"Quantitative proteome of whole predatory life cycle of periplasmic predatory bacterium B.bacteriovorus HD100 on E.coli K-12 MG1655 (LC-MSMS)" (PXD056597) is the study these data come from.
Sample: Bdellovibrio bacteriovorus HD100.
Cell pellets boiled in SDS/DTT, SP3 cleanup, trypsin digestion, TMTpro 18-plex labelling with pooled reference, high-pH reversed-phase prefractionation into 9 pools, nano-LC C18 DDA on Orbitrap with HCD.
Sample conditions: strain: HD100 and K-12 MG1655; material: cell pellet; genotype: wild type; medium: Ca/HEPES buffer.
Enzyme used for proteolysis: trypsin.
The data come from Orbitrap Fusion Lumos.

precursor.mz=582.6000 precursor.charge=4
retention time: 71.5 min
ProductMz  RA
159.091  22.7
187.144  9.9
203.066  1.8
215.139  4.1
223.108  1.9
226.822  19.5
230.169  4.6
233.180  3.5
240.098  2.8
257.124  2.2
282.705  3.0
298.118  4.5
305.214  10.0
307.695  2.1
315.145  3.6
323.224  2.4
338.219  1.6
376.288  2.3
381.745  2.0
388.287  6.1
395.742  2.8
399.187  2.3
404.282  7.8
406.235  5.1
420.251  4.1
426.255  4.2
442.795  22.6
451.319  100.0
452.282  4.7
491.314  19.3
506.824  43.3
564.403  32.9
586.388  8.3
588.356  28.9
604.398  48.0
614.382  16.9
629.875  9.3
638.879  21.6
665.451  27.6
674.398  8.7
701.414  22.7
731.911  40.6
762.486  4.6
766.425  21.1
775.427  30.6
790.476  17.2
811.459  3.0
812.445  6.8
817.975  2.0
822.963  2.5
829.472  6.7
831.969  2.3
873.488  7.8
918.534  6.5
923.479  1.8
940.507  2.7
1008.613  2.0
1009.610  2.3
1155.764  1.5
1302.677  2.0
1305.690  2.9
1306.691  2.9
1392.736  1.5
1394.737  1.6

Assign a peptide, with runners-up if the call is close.
1. (tmtpro)-FK(tmtpro)QYTADSLTLK(tmtpro)	99%

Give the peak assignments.
187.144 internal LT-CO; 203.066 internal DS; 215.139 internal LT; 282.705 y2^2+; 305.214 tag ion; 442.795 b2^2+; 451.319 y1; 452.282 b1; 506.824 b3^2+; 564.403 y2; 588.356 b4^2+; 629.875 b5-H2O^2+; 638.879 b5^2+; 665.451 y3; 674.398 b6^2+; 731.911 b7^2+; 766.425 b8-H2O^2+; 775.427 b8^2+; 822.963 b9-H2O^2+; 831.969 b9^2+; 873.488 b10-H2O^2+
Further peaks fit a co-eluting peptide: (tmtpro)-VSLWQQSYK(tmtpro), 3+, precursor 583.01. Ions: 491.314 b2; 604.398 b3; 614.382 y2; 701.414 y3; 790.476 b4; 829.472 y4; 918.534 b5